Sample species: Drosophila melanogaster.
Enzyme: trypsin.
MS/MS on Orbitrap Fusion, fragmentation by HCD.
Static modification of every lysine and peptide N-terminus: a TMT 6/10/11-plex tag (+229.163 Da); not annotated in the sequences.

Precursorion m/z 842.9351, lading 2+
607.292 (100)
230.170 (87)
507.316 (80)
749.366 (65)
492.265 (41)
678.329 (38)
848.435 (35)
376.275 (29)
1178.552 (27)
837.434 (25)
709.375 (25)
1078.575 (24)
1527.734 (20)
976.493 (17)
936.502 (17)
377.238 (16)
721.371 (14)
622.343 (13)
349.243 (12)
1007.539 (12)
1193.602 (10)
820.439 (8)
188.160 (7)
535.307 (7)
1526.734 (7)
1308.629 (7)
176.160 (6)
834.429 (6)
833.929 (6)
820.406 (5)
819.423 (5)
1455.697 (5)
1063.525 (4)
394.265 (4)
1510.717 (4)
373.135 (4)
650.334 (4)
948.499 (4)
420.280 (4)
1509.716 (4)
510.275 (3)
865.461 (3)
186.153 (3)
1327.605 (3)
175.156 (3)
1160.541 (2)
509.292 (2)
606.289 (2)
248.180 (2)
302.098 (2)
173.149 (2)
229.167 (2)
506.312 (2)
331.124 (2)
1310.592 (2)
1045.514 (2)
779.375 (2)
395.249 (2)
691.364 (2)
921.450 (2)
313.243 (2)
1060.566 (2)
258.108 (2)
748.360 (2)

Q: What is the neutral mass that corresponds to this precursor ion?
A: Take the m/z, subtract 1.00728, multiply what remains by 2, and you get 1683.856 Da.

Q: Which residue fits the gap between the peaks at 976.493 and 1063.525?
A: A residue mass of 87.032, that of serine (S), matches the observed gap of 87.032.

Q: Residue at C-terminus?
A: Residue: lysine (K).

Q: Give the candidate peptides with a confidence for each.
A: FDDAAVQSDMK, probability 99%

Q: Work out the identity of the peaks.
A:
376.275,y(1)+
507.316,y(2)+
622.343,y(3)+
709.375,y(4)+
837.434,y(5)+
936.502,y(6)+
1007.539,y(7)+
1078.575,y(8)+
1193.602,y(9)+
1308.629,y(10)+
377.238,b(1)+
492.265,b(2)+
607.292,b(3)+
678.329,b(4)+
749.366,b(5)+
848.435,b(6)+
976.493,b(7)+
1063.525,b(8)+
1178.552,b(9)+
691.364,y(4)-H2O+
819.423,y(5)-H2O+
820.406,y(5)-NH3+
1060.566,y(8)-H2O+
1045.514,b(8)-H2O+
1160.541,b(9)-H2O+
349.243,a(1)+
650.334,a(4)+
721.371,a(5)+
820.439,a(6)+
948.499,a(7)+
833.929,precursor-H2O++
258.108,internal DAA
302.098,internal DDA
331.124,internal QSD
373.135,internal DDAA
230.170,cleaved tag
834.429,precursor-H2O++ iso1